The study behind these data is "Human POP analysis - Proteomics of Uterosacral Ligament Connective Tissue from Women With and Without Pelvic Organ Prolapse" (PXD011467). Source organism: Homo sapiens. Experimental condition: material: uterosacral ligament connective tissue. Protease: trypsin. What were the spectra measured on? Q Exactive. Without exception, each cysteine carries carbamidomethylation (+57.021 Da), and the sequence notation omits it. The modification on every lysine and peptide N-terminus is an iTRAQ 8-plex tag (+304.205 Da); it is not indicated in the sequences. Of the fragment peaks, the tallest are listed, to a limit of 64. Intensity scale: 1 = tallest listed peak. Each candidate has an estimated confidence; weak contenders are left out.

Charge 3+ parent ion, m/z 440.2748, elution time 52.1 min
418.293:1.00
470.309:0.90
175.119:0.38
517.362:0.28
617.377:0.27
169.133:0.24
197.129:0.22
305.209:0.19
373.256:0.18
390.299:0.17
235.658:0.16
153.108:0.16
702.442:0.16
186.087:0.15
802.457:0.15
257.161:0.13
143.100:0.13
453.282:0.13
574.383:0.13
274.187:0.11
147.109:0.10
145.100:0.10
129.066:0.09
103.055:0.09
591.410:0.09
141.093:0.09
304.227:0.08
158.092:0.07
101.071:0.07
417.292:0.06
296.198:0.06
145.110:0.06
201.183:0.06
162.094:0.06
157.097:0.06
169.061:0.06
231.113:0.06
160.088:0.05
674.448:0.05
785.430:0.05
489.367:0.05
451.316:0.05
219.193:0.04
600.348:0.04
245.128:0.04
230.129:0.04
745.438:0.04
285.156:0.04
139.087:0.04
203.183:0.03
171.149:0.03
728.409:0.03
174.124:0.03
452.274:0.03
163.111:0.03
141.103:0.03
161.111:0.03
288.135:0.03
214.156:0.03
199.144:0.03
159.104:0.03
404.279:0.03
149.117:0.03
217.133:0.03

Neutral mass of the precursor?
M = (m/z − 1.00728) × 3 = 1317.803 Da.

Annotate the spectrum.
y1 +R 175.119, y2 +V 274.187, y3 +V 373.256, y4 +P 470.309, y4^2 235.658, y5 +F 617.377, y6 +Q 745.438, y7 +G 802.457, b1 +L 418.293, b2 +V 517.362, b3 +G 574.383, b4 +Q 702.442, y1-NH3 158.092, y2-NH3 257.161, y4-NH3 453.282, y5-NH3 600.348, y6-NH3 728.409, y7-NH3 785.430, a1 390.299, a2 489.367, a4 674.448, internal-VG 157.097, internal-PV-CO 169.133, internal-VV-CO 171.149, internal-GQ 186.087, internal-PV 197.129, internal-VV 199.144, internal-FP-CO 217.133, internal-FP 245.128, internal-VGQ 285.156, internal-PVV 296.198, immonium Q 101.071

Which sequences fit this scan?
LVGQFPVVR, 99%